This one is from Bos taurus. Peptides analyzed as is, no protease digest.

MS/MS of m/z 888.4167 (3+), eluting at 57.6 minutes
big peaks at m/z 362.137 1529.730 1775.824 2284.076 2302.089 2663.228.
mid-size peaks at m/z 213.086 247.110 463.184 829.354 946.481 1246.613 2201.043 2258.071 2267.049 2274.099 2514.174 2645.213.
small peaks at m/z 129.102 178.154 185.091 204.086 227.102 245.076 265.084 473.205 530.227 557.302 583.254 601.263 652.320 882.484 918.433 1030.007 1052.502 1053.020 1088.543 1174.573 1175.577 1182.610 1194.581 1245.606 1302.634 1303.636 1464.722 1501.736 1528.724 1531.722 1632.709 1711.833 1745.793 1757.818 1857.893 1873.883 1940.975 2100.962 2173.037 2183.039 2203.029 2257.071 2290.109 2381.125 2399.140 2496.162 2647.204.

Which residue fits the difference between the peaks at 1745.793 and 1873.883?
They sit 128.090 apart, and that matches lysine (K) (residue mass 128.095).

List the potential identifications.
EDEDAYKKQFSQYIKNNVTPDM, 99%

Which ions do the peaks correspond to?
185.091 = internal PD-CO | 213.086 = internal PD | 245.076 = b2 | 265.084 = y2 | 362.137 = y3 | 463.184 = y4 | 918.433 = y8 | 1194.581 = y10 | 1632.709 = b13 | 1745.793 = b14 | 1873.883 = b15 | 1940.975 = y16 | 2173.037 = a18 | 2183.039 = b18-H2O | 2201.043 = b18 | 2274.099 = a19 | 2284.076 = b19-H2O | 2290.109 = y19 | 2302.089 = b19 | 2381.125 = b20-H2O | 2399.140 = b20 | 2496.162 = b21-H2O | 2514.174 = b21 | 2663.228 = parent

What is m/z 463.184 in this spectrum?
The peak at m/z 463.184 comes from y4, that is, the last 4 residues (TPDM), charge 1+.